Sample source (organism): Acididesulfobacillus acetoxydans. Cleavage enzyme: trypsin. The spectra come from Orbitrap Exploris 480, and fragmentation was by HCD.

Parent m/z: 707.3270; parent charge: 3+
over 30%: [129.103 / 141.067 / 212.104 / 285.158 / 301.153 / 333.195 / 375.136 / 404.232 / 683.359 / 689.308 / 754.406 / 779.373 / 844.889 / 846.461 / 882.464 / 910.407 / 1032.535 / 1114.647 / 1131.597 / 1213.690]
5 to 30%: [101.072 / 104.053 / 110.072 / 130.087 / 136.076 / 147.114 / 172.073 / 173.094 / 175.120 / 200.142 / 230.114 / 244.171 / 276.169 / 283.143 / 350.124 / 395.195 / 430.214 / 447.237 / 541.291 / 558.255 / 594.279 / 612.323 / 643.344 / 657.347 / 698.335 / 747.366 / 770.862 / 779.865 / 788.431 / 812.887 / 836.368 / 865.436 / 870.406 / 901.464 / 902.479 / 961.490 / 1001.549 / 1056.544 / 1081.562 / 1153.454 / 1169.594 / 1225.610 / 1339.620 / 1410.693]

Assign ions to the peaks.
147.11: y1; 404.23: y3; 541.29: y4; 612.32: y5; 683.36: y6; 754.41: y7; 882.46: y8; 1081.56: y10; 1225.61: y12; 1410.69: y14; 779.37: y15++; 844.89: y16++; 910.41: y17++; 230.11: b3; 301.15: b4; 129.10: y1-H2O; 130.09: y1-NH3; 200.14: y2-H2O; 865.44: y8-NH3; 747.37: y15-CH4SO++; 770.86: y15-NH3++; 812.89: y16-CH4SO++; 836.37: y16-NH3++; 141.07: b2-H2O; 212.10: b3-H2O; 283.14: b4-H2O; 350.12: internal MM[Oxidation]A; 101.07: Q immonium; 104.05: M immonium; 110.07: H immonium

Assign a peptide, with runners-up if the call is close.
{"GTAAMMM[Oxidation]ANGSAQQAAAHWAK": "95%"}

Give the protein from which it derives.
Uroporphyrinogen decarboxylase (DEACI_1430, A0A8S0XW31), residues 156 to 176.

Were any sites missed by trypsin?
Count: 0.